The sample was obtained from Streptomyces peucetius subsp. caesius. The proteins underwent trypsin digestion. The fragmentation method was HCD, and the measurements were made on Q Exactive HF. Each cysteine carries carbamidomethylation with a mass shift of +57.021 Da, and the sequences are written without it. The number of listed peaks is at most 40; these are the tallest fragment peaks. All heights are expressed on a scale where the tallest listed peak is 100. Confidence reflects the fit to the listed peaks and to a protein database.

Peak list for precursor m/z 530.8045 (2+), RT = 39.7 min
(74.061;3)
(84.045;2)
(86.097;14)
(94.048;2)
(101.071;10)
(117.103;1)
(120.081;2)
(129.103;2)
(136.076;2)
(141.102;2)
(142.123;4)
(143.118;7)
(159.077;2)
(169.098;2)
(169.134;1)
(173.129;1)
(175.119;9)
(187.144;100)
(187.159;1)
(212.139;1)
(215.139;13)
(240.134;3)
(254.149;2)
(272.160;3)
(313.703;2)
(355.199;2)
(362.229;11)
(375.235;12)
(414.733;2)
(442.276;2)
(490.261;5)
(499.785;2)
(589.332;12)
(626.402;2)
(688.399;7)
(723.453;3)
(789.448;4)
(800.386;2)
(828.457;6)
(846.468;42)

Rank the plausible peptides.
TIGTVVDSIR (confidence 0.99)

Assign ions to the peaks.
- a1, 74.06
- L/I immonium, 86.10
- int(GT), 159.08
- y1, 175.12
- a2, 187.14
- b2, 215.14
- b3-18, 254.15
- b3, 272.16
- b4-18, 355.20
- y3, 375.24
- y8-18^2+, 414.73
- y4, 490.26
- y5, 589.33
- y6, 688.40
- y7, 789.45
- y8-18, 828.46
- y8, 846.47

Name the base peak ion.
m/z 187.144 represents a2, namely the first 2 residues (TI), charge 1+, minus CO.